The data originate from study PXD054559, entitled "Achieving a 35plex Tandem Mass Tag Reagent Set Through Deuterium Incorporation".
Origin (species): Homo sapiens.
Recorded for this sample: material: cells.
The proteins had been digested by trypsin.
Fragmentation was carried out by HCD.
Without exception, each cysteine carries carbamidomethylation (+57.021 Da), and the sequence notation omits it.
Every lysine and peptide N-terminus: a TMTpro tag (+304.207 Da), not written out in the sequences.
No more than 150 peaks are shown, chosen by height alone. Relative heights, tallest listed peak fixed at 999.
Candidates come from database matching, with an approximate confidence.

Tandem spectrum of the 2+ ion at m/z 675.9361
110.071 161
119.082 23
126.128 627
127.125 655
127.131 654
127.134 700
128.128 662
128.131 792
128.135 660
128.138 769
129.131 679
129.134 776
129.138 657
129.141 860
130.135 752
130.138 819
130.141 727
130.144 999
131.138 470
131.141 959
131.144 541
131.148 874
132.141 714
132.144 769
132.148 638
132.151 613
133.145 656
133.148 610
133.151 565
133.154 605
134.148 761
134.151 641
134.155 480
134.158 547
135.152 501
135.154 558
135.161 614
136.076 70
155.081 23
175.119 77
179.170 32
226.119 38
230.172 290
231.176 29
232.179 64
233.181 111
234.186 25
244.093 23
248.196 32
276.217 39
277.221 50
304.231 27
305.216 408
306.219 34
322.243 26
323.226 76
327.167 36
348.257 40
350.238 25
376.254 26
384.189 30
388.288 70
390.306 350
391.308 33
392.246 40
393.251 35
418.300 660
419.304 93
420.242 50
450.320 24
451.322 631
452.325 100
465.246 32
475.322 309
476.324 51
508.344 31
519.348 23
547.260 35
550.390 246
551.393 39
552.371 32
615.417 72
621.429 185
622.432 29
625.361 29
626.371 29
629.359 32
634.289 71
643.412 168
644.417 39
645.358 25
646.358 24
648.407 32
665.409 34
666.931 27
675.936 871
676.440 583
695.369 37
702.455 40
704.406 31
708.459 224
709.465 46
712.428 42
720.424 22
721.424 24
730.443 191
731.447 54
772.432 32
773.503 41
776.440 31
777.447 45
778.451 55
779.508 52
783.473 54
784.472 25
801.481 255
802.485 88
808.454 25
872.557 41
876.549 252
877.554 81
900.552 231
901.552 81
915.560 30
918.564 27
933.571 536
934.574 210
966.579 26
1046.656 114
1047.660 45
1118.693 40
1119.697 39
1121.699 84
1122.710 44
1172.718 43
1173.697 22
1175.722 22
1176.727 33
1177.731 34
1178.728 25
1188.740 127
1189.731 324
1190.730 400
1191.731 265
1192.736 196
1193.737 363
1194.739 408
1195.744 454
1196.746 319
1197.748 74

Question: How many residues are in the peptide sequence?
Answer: Residue count: 8.

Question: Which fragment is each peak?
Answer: 126.128: tag reporter; 127.125: tag reporter; 127.131: tag reporter; 127.134: tag reporter; 128.128: tag reporter; 128.131: tag reporter; 128.135: tag reporter; 128.138: tag reporter; 129.131: tag reporter; 129.134: tag reporter; 129.138: tag reporter; 129.141: tag reporter; 130.135: tag reporter; 130.138: tag reporter; 130.141: tag reporter; 130.144: tag reporter; 131.138: tag reporter; 131.141: tag reporter; 131.144: tag reporter; 131.148: tag reporter; 132.141: tag reporter; 132.144: tag reporter; 132.148: tag reporter; 132.151: tag reporter; 133.145: tag reporter; 133.148: tag reporter; 133.151: tag reporter; 133.154: tag reporter; 134.148: tag reporter; 134.151: tag reporter; 134.155: tag reporter; 134.158: tag reporter; 135.152: tag reporter; 135.154: tag reporter; 135.161: tag reporter; 155.081: internal-GP; 226.119: internal-GPA; 305.216: whole tag; 306.219: whole tag isotope; 327.167: internal-PASA; 390.306: a1; 391.308: a1 isotope; 418.300: b1; 419.304: b1 isotope; 451.322: y1; 452.325: y1 isotope; 475.322: b2; 476.324: b2 isotope; 550.390: y2; 551.393: y2 isotope; 615.417: a4; 621.429: y3; 622.432: y3 isotope; 643.412: b4; 644.417: b4 isotope; 666.931: p-H2O++; 675.936: p++; 676.440: p++ isotope; 708.459: y4; 709.465: y4 isotope; 712.428: b5-H2O; 730.443: b5; 731.447: b5 isotope; 783.473: b6-H2O; 784.472: b6-H2O isotope; 801.481: b6; 802.485: b6 isotope; 872.557: a7; 876.549: y6; 877.554: y6 isotope; 900.552: b7; 901.552: b7 isotope; 915.560: y7-H2O; 933.571: y7; 934.574: y7 isotope

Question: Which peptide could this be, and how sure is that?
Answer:
1. LGPASAVK (firm)

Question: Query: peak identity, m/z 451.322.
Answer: At m/z 451.322: y1, corresponding to the last residue (K), charge 1+.